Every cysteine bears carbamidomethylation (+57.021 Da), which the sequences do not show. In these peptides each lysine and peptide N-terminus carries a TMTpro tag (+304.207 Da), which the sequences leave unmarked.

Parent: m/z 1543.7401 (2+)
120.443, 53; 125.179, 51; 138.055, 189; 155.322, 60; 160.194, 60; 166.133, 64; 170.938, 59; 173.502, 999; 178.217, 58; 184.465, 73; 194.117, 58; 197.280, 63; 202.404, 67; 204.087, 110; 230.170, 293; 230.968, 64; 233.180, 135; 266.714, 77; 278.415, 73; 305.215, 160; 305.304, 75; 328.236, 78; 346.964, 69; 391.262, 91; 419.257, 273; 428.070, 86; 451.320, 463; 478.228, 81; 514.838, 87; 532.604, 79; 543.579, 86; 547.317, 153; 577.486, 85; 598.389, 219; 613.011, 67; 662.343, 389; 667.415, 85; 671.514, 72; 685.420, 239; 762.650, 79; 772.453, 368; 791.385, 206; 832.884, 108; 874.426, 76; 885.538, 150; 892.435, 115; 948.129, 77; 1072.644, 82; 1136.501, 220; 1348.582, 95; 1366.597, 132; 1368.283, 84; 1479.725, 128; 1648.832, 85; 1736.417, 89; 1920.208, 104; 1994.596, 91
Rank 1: NQDETEDTELQGMNEYLSSFK
Probability correct: 0.99
Mods: only the fixed ones; Formula: C119[13C]14H206N28[15N]4O49S; Calculated mass: 3085.4683 Da; Explained intensity: 44%; Bond coverage: 12 of 20; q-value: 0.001; Precursor neutral mass: 3085.466 Da; Residues whose order the peaks leave open: E6-D7, T8-E9, L10-Y16
Peak labels: 451.320 y1+ | 598.389 y2+ | 685.420 y3+ | 772.453 y4+ | 885.538 y5+ | 419.257 b1+ | 547.317 b2+ | 662.343 b3+ | 791.385 b4+ | 892.435 b5+ | 1136.501 b7+ | 1366.597 b9+ | 667.415 y3-H2O+ | 874.426 b5-H2O+ | 1348.582 b9-H2O+ | 391.262 a1+ | 305.215 intact tag

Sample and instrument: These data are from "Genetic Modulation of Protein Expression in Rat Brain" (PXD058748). The sample is from Rattus norvegicus. Recorded for this sample: material: whole brain. The enzyme used for digestion was trypsin. The instrument was Orbitrap Fusion, and the fragmentation method was HCD.